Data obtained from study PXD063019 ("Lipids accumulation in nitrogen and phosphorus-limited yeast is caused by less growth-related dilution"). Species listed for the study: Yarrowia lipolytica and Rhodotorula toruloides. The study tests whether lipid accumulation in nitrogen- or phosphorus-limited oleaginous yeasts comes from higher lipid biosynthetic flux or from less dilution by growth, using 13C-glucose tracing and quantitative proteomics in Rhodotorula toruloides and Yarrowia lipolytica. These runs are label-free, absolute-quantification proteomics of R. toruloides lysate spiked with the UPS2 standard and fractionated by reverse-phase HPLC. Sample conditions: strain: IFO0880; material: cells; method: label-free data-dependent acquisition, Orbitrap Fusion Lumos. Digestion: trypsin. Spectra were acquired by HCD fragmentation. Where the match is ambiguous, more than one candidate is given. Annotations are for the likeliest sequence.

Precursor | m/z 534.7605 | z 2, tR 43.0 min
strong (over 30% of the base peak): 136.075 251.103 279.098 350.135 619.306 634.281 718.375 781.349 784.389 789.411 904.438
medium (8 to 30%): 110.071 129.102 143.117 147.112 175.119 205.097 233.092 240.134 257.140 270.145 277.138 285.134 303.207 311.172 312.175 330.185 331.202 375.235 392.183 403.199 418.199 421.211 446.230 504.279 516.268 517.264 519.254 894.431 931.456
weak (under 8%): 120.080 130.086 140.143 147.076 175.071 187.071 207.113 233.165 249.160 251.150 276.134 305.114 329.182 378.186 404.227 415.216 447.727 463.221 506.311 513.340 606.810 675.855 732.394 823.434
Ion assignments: 147.112 = y1+ +K; 784.389 = y6+; 931.456 = y7+ +F; 285.134 = b2+ +HF; 129.102 = y1-H2O+; 130.086 = y1-NH3+; 257.140 = a2+; 110.071 = immonium H; 120.080 = immonium F; 136.075 = immonium Y
Leading candidate: HFPYTFEK
P(correct): 90%
Formula: C53H69N11O13 | Monoisotopic mass: 1067.5076 Da | Share of listed intensity explained: 21% | Backbone bonds with an ion: 3 of 7 | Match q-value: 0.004 | Residues whose order the peaks leave open: P3-E7